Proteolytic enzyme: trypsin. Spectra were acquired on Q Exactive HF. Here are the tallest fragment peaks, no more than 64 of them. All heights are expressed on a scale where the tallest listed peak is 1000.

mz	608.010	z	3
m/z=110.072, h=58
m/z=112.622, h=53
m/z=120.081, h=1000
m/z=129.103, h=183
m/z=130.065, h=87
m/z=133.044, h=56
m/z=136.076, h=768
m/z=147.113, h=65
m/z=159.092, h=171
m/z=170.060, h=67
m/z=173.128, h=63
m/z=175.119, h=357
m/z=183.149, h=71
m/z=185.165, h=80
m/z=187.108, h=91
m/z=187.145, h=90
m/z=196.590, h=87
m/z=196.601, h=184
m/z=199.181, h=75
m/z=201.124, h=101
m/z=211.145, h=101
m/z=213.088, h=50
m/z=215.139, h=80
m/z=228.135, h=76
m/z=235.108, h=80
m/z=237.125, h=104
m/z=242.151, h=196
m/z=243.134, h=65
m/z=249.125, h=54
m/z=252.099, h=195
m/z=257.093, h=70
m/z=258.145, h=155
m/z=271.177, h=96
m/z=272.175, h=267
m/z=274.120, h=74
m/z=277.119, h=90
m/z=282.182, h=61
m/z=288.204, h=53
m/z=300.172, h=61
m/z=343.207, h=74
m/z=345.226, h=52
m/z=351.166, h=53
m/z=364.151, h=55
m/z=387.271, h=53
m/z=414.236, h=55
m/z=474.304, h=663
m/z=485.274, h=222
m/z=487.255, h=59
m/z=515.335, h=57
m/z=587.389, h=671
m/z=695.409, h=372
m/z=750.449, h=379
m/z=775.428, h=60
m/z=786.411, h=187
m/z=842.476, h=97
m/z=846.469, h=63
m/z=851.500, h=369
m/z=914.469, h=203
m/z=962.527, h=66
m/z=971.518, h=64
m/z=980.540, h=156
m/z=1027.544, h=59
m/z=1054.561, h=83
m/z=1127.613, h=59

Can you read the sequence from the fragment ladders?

With m/z 608.010 and charge 3+, the precursor has a neutral mass of 1821.008 Da.

Reading the y ions from the C-terminus, with water plus a proton (19.018) as the start:
y1 175.119: +156.101 = R
y2 288.204: +113.085 = L/I
y3 387.271: +99.067 = V
y4 474.304: +87.033 = S
y5 587.389: +113.085 = L/I
y6 750.449: +163.060 = Y
y7 851.500: +101.051 = T
y8 980.540: +129.040 = E
y9 1127.613: +147.073 = F
Intact peptide (MH+) less the final y ion: 694.40 = an unread stretch

The b-ion series, read from the N-terminus, with a start of 1.007 (one proton):
b(n) 485.274: +484.267 = an unread stretch
b(n) 695.409: +210.135 = possibly L/I + P
b(n) 842.476: +147.067 = F
b(n) 971.518: +129.042 = E

So far the sequence reads <484.267><210.135>FETYLSVLR, with masses in place of the unread parts. Mass does not tell L from I, so L stands for either.

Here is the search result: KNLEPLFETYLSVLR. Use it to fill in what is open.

484.267: KNLE, 484.265 by calculation
210.135: PL, 210.137 by calculation
Calculated mass 1821.004 Da; observed 1821.008 Da.

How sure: 0.99
Marked peaks:
175.119,y_1+
288.204,y_2+
387.271,y_3+
474.304,y_4+
587.389,y_5+
750.449,y_6+
851.500,y_7+
980.540,y_8+
1127.613,y_9+
485.274,b_4+
695.409,b_6+
842.476,b_7+
971.518,b_8+
271.177,y_2-NH3+
962.527,y_8-H2O+
1054.561,b_9-H2O+
173.128,int(LS-CO)
183.149,int(PL-CO)
187.108,int(SV)
201.124,int(LS)
211.145,int(PL)
215.139,int(LE-CO)
228.135,int(NL)
243.134,int(LE)
249.125,int(FE-CO)
277.119,int(FE)
487.255,int(EPLF)
120.081,imm. F
136.076,imm. Y